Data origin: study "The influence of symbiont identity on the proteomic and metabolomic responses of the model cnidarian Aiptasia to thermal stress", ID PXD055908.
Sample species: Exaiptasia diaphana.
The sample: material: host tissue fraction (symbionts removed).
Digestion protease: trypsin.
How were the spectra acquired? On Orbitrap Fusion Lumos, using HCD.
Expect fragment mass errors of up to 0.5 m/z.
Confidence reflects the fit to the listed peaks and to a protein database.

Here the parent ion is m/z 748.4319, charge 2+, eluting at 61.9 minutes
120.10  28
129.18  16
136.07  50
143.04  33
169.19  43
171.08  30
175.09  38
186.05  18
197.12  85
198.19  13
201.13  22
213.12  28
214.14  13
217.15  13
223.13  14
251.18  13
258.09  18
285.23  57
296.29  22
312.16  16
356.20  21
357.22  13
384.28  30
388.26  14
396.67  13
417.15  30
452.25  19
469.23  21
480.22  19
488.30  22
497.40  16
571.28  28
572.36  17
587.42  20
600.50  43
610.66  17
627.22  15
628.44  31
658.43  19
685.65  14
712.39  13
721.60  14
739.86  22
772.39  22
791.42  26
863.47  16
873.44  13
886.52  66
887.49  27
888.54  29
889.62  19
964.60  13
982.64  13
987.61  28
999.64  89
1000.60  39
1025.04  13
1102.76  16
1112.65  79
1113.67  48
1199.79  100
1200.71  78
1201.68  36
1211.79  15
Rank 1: GLNVLLNNAGILER
Assignment confidence: confident, 99%
Chemical formula: C65H114N20O20; Theoretical neutral mass: 1494.8518 Da; Precursor mass error: -1.7 ppm; Bonds covered: 10 of 13; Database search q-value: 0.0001; Organism: Exaiptasia diaphana; Precursor neutral mass: 1494.849 Da
Labelled peaks:
143.04 → a2
171.08 → b2
175.09 → y1
285.23 → b3
356.20 → a4
384.28 → b4
417.15 → y3
469.23 → a5
480.22 → b5-NH3
497.40 → b5
587.42 → y5
610.66 → b6
658.43 → y6
772.39 → y7
886.52 → y8
887.49 → y8 isotope
982.64 → y9-NH3
999.64 → y9
1000.60 → y9 isotope
1112.65 → y10
1113.67 → y10 isotope
1211.79 → y11